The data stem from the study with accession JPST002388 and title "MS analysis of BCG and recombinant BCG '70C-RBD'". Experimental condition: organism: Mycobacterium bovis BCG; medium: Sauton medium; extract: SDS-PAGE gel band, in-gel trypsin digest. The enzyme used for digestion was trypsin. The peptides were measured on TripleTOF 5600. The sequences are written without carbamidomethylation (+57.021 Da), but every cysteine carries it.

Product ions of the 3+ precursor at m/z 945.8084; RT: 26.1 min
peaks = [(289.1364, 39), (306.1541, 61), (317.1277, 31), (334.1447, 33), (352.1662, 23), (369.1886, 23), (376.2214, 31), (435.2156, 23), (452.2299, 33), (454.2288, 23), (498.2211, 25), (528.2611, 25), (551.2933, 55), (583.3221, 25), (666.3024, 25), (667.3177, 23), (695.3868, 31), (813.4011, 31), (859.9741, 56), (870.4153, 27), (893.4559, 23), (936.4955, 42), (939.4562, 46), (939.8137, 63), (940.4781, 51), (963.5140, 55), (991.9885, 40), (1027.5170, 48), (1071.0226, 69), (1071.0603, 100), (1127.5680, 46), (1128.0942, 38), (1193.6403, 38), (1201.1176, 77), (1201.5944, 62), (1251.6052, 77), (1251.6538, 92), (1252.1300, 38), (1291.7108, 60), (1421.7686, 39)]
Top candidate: WFTFLSADELAELEQATAQRPQQR
Conf.: 0.90
Calculated monoisotopic mass: 2834.3988 Da
Error: +1.6 ppm
Cleavages seen: 7 of 23
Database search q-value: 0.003
Precursor neutral mass: 2834.403 Da
Peak annotations: 1251.65 (y22 2+), 1201.12 (y21 2+), 1071.02 (y19 2+), 939.81 (precursor-H2O 3+), 306.15 (a2), 1027.52 (y18 2+), 1127.57 (y20 2+), 991.99 (y17 2+), 334.14 (b2), 813.40 (y14 2+), 583.32 (y10-H2O 2+), 435.22 (b3)